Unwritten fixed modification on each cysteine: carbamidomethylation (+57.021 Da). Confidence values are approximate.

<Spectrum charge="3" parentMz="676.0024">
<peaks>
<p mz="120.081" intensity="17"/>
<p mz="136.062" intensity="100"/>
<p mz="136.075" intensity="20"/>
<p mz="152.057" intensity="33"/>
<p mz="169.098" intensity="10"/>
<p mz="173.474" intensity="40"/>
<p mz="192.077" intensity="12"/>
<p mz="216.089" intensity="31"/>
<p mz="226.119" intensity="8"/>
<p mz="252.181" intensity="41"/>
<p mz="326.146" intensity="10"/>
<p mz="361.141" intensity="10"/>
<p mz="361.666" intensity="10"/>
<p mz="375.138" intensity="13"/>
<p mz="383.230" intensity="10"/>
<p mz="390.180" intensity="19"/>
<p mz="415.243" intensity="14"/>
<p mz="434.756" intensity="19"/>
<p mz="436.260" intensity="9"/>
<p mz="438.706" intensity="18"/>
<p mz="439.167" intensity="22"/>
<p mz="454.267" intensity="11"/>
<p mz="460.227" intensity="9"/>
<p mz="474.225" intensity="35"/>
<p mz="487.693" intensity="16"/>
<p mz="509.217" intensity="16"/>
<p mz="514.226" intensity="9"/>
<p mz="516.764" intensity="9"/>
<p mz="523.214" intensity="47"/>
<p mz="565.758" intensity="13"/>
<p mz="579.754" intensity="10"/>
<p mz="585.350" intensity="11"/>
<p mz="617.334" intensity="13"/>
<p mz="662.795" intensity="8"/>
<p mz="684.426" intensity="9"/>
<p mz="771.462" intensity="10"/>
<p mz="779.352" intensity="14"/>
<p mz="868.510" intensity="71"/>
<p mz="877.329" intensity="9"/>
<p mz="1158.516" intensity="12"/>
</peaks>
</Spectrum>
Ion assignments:
m/z 252.181: y2 +PK(+8)
m/z 415.243: y3 +Y
m/z 585.350: y5 +VA
m/z 684.426: y6 +V
m/z 771.462: y7 +S
m/z 868.510: y8 +P
m/z 434.756: y8++
m/z 375.138: b5++
m/z 877.329: b7 +AG
m/z 439.167: b7++
m/z 487.693: b8++ +P
m/z 523.214: b9++ +A
m/z 1158.516: b10 +I
m/z 579.754: b10++
m/z 514.226: b4-H3PO4
m/z 326.146: b5-H3PO4++
m/z 361.666: b6-H3PO4++
m/z 779.352: b7-H3PO4
m/z 390.180: b7-H3PO4++
m/z 438.706: b8-H3PO4++
m/z 474.225: b9-H3PO4++
m/z 662.795: b12-H2O++
m/z 169.098: int(PA)
m/z 226.119: int(AGP)
m/z 383.230: int(PSVV)
m/z 454.267: int(PSVVA)
m/z 617.334: int(PSVVAY)
m/z 136.075: imm(Y)
Possible identities:
- R(+10)YS(ph)DHAGPAIPSVVAYPK(+8) | 99%
PTMs: a heavy SILAC label on R1, phosphorylation on S3 and a heavy SILAC label on K18
Molecular formula: C76[13C]12H135N18[15N]6O28P
Theoretical neutral mass: 2024.9840 Da
Precursor mass error: +0.7 ppm
Protein: MAP/microtubule affinity-regulating kinase 3 (MARK3, P27448)
Protein positions: 417-434
Protein's organism: Homo sapiens
Residues whose order the peaks leave open: R1-H5, A6-G7, V14-A15, P17-K18

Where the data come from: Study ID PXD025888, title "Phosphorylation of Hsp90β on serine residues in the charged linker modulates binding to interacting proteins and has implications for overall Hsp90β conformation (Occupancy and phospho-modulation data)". The sample material stems from Homo sapiens. The experiment used Orbitrap Fusion as its mass spectrometer.